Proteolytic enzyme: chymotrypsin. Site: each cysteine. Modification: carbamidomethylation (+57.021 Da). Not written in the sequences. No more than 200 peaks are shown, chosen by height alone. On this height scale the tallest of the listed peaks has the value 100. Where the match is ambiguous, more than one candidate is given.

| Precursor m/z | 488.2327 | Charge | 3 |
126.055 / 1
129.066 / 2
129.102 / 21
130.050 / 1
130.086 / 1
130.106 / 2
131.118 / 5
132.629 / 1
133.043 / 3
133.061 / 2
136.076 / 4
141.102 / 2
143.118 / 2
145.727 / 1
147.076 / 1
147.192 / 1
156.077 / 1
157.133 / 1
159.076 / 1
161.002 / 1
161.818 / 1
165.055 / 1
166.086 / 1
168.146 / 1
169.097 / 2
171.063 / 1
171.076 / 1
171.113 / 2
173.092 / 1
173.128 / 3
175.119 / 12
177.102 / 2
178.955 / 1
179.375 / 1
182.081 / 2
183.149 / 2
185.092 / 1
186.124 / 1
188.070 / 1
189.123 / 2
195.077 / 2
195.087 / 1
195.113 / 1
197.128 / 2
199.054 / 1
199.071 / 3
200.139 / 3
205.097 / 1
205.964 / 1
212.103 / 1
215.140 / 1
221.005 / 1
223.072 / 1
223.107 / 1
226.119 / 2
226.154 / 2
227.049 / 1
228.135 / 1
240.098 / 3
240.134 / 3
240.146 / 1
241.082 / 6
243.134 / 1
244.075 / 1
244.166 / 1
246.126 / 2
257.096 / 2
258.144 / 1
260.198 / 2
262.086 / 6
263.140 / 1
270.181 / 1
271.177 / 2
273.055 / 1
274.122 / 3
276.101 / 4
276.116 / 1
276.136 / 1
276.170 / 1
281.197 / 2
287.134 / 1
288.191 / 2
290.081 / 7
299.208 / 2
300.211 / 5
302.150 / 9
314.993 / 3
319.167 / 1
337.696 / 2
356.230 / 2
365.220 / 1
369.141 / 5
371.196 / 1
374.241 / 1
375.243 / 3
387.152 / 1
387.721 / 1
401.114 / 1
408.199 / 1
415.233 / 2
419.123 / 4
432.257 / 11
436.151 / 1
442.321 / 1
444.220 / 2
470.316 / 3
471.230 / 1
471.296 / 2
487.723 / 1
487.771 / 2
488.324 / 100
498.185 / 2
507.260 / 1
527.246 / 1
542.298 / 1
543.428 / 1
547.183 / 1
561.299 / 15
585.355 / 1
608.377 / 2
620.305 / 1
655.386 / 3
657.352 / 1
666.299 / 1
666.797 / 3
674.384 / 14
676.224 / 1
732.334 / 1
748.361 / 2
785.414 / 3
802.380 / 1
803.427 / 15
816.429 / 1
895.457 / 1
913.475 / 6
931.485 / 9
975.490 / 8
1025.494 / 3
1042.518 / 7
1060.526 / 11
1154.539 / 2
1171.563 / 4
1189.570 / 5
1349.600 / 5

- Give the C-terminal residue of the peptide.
  R, that is, arginine.

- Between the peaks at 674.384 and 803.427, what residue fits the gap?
  The spacing of 129.043 matches glutamate (E), whose residue mass is 129.043.

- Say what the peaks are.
  y1 +R at 175.119; y3 +KE at 432.257; y4 +E at 561.299; y5 +I at 674.384; y5(2+) at 337.696; y6 +E at 803.427; y7 +Q at 931.485; y8 +E at 1060.526; y9 +E at 1189.570; y10 +C at 1349.600; b2 +LC at 274.122; y2-NH3 at 287.134; y3-NH3 at 415.233; y5-NH3 at 657.352; y6-H2O at 785.414; y7-H2O at 913.475; y8-H2O at 1042.518; y9-H2O at 1171.563; y10-H2O(2+) at 666.299; y10-NH3(2+) at 666.797; a2 at 246.126; int(EEQ-H2O) at 369.141; int(EEQ) at 387.152; int(CEE-H2O) at 401.114; int(CEE) at 419.123; int(CEEQ) at 547.183; C(cam) immonium at 133.043

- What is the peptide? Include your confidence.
  LCEEQEIEKER 99%

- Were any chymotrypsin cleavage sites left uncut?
  Cleavage was missed after L1, for a total of 1.

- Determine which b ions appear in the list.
  b2.